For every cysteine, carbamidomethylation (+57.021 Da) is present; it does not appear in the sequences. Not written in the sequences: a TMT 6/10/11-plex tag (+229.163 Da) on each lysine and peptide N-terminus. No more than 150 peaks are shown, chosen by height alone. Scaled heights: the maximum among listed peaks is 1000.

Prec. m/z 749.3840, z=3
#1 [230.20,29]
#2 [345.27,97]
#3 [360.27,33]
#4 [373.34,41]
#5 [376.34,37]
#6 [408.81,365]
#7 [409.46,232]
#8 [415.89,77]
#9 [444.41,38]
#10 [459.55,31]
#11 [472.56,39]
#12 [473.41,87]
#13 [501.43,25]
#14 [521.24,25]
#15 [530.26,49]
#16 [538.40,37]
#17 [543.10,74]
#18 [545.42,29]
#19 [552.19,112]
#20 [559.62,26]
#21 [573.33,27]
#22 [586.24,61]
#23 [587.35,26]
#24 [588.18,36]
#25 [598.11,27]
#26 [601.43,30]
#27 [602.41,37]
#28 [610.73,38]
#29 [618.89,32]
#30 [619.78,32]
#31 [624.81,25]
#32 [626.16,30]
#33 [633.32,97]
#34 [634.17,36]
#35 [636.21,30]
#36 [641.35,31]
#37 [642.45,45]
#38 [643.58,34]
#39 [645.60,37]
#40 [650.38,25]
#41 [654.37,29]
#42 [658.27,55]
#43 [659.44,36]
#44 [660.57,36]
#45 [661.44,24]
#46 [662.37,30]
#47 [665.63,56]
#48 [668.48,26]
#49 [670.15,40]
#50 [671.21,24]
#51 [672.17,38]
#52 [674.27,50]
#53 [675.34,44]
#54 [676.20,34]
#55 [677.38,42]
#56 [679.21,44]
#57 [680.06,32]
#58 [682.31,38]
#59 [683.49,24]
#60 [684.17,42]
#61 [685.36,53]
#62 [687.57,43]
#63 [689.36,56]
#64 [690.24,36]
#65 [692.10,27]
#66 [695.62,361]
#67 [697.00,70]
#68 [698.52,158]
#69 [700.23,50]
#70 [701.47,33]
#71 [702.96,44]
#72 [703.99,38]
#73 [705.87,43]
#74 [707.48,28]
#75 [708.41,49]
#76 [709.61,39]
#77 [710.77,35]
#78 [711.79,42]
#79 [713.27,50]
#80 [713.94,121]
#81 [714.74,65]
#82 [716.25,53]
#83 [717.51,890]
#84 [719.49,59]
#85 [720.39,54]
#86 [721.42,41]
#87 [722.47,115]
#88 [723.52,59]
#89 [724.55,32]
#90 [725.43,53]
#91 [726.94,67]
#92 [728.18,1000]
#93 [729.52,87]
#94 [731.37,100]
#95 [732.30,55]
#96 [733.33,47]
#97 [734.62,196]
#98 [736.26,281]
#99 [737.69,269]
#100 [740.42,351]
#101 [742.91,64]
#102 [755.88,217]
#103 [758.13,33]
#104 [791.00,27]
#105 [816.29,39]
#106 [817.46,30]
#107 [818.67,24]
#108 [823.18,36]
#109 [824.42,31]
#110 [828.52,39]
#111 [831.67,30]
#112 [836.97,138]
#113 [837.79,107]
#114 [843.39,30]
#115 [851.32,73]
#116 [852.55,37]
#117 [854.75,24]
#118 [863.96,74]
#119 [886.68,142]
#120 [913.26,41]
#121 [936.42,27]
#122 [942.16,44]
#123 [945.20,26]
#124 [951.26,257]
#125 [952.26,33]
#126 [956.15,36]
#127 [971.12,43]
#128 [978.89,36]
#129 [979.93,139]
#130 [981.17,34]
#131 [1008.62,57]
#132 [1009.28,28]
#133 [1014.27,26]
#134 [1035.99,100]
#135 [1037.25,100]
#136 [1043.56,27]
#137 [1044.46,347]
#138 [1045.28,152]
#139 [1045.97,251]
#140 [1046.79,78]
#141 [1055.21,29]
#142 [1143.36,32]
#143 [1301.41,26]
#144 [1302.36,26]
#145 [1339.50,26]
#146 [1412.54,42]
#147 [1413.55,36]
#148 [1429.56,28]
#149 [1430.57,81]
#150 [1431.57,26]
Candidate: NKDQ[+0.9840]GTYEDYVEGLR [85%]; alternatively N[+0.9840]KDQGTYEDYVEGLR [5%]
Localization is not certain.
Calculated monoisotopic mass: 2245.1268 Da
Mass error: +1.5 ppm
Explained intensity: 14%
Cleavages seen: 8 of 14
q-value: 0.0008
Residues whose order the peaks leave open: N1-D3, G5-T6, Y7-E8, V11-E12, L14-R15
Interpreted peaks (first sequence): 345.27 -> y3 | 408.81 -> b3++ | 473.41 -> b4++ | 552.19 -> b6++ | 573.33 -> y5 | 698.52 -> b8++ | 736.26 -> y6 | 755.88 -> b9++ | 979.93 -> b13++ | 1430.57 -> y12 | 1431.57 -> y12 isotope

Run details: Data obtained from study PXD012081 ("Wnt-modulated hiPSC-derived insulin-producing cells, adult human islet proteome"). Species of origin: Homo sapiens. Conditions of this sample: run type: fraction series; material: hiPSC-derived pancreatic endocrine cells and adult pancreatic islets (mixed in TMT pool); extract: basic pH reversed-phase peptide fraction. Proteolytic enzyme: trypsin. The instrument in this experiment was Orbitrap Fusion; ions were fragmented by CID. Fragment masses are of low resolution, good to about 0.5 m/z.